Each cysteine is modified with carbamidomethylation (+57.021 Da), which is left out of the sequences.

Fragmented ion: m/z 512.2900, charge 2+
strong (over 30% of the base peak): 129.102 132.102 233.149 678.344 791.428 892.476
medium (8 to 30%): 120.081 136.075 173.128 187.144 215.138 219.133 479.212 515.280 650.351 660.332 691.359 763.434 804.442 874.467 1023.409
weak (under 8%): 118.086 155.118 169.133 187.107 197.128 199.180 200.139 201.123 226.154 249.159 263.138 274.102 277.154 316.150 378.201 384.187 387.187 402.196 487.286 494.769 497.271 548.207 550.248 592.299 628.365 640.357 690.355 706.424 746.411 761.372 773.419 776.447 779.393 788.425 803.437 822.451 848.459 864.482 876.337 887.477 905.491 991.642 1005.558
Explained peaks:
m/z 132.102: y1 +L
m/z 233.149: y2 +T
m/z 200.139: b2 +KA
m/z 402.196: b4 +SD
m/z 515.280: b5 +L
m/z 678.344: b6 +Y
m/z 791.428: b7 +I
m/z 892.476: b8 +T
m/z 215.138: y2-H2O
m/z 384.187: b4-H2O
m/z 497.271: b5-H2O
m/z 660.332: b6-H2O
m/z 773.419: b7-H2O
m/z 874.467: b8-H2O
m/z 487.286: a5
m/z 650.351: a6
m/z 763.434: a7
m/z 864.482: a8
m/z 249.159: int. LY-CO
m/z 274.102: int. ASD
m/z 277.154: int. LY
m/z 316.150: int. SDL
m/z 378.201: int. YIT
m/z 387.187: int. ASDL
m/z 479.212: int. SDLY
m/z 136.075: imm(Y)
Candidates: {"KASDLYITL": 0.99}
Mods: none
Chemical formula: C47H78N10O15
Precursor mass error: +0.6 ppm
Matched intensity: 66%
Bonds covered: 6 of 8
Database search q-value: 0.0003
Order not fixed by the main ion series: K1-A2, S3-D4

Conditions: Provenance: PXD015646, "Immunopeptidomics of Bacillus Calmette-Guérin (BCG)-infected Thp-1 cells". The sample: organism: Homo sapiens infected with Mycobacterium bovis BCG; strain: THP-1; material: macrophage-like cells (PMA-differentiated); treatment: infection with BCG-GFP; extract: HLA class I-bound peptides (W6/32 immunoprecipitation); fraction: pooled odd HPLC fractions. The experiment did not involve protease digestion of the sample. MS instrument: Orbitrap Fusion Lumos.